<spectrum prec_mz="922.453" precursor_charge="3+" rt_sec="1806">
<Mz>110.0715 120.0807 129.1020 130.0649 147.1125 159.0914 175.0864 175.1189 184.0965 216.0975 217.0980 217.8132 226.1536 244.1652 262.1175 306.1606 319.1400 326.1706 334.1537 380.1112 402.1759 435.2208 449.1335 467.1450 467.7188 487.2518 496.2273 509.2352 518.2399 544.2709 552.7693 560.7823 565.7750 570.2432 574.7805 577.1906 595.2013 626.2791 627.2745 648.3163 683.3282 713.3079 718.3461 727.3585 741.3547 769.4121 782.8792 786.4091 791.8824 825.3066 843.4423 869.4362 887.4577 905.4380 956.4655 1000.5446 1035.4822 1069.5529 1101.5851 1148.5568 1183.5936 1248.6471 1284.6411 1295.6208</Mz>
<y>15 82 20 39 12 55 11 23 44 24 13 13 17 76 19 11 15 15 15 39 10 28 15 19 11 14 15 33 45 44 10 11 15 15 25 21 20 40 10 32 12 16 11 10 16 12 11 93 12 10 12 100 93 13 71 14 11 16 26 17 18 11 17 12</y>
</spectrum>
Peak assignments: 147.1125 = y1, 244.1652 = y2, 487.2518 = y5, 544.2709 = y6, 869.4362 = y8, 435.2208 = y8++, 956.4655 = y9, 1069.5529 = y10, 1183.5936 = y11, 1284.6411 = y12, 262.1175 = b2, 319.1400 = b3, 570.2432 = b6, 683.3282 = b7, 467.7188 = b9++, 1035.4822 = b10, 518.2399 = b10++, 1148.5568 = b11, 574.7805 = b11++, 1295.6208 = b12, 648.3163 = b12++, 741.3547 = b13++, 791.8824 = b14++, 905.4380 = b16++, 129.1020 = y1-H2O, 226.1536 = y2-H2O, 727.3585 = y13-NH3++, 509.2352 = b10-H2O++, 565.7750 = b11-H2O++, 782.8792 = b14-H2O++, 216.0975 = internal TN, 306.1606 = internal FW-CO, 326.1706 = internal PK[Succinyl], 334.1537 = internal FW, 402.1759 = internal WTN, 626.2791 = internal PK[Succinyl]GGGE, 110.0715 = immonium H, 120.0807 = immonium F, 159.0914 = immonium W
Peptide: FNGGGHINHTIFWTNLSPK[Succinyl]GGGEPK (prob. 99%)
PTMs: succinylation on K19
Formula: C125H181N35O37
Explained intensity: 63%
Backbone bonds with an ion: 17 of 24
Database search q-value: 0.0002
Protein: Superoxide dismutase [Mn], mitochondrial (Sod2, P09671)
Location: 90-114
Taxon: Mus musculus

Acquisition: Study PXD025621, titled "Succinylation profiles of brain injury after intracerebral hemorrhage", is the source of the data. Organism(s): Mus musculus. Sample details: strain: C57BL/6; material: brain tissue; treatment: sham (saline injection); time: 3 days after surgery; extract: succinyllysine-enriched peptides. Digestion of the proteins employed trypsin. These are HCD spectra acquired on Q Exactive HF.